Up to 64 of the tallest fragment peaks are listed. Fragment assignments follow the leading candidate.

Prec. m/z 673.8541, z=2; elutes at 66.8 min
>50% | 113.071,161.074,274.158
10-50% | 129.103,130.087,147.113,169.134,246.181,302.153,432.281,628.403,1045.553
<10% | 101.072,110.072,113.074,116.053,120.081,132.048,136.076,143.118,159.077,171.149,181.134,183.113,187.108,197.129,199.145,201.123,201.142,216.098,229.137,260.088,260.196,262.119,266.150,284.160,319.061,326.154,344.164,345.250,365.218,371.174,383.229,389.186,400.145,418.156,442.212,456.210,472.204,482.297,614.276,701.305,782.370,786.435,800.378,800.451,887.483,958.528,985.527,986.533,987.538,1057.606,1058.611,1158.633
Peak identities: y1 147.11, y2 246.18, y3 345.25, y4 432.28, y6 628.40, y8 800.45, y9 887.48, y10 958.53, y11 1045.55, y12 1158.63, b2 302.15, b3 389.19, y1-H2O 129.10, y1-NH3 130.09, b3-H2O 371.17, b4-H2O 442.21, a1 161.07, a2 274.16, internal SA 159.08, internal PV-CO 169.13, internal VV-CO 171.15, internal LS-H2O 183.11, internal VS 187.11, internal PV 197.13, internal VV 199.15, internal LS 201.12, internal ASG 216.10, internal SGD 260.09, internal PVS-H2O 266.15, internal PVS 284.16, internal PVSV 383.23, internal PVSVV 482.30
Sequences that fit:
1. [Carbamidomethyl]-MLSASGDPVSVVK | 85%
2. something unlisted | 15%
PTMs: carbamidomethylation on the N-terminus | Formula: C57H99N15O20S | Calculated monoisotopic mass: 1345.6912 Da | Cleavages seen: 10 of 12 | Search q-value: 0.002 | From protein: Microsomal triglyceride transfer protein large subunit (Mttp, O08601) | Residues: 716-728 | Taxon: Mus musculus | Observed mass: 1345.694 Da

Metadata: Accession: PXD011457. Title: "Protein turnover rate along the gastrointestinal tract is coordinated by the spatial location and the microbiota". The sample was obtained from Mus musculus. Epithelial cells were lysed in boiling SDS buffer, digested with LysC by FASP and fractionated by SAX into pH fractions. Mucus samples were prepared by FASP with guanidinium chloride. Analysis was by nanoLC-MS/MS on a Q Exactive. The sample: fraction: SAX fraction pH 11. The data were collected using HCD fragmentation.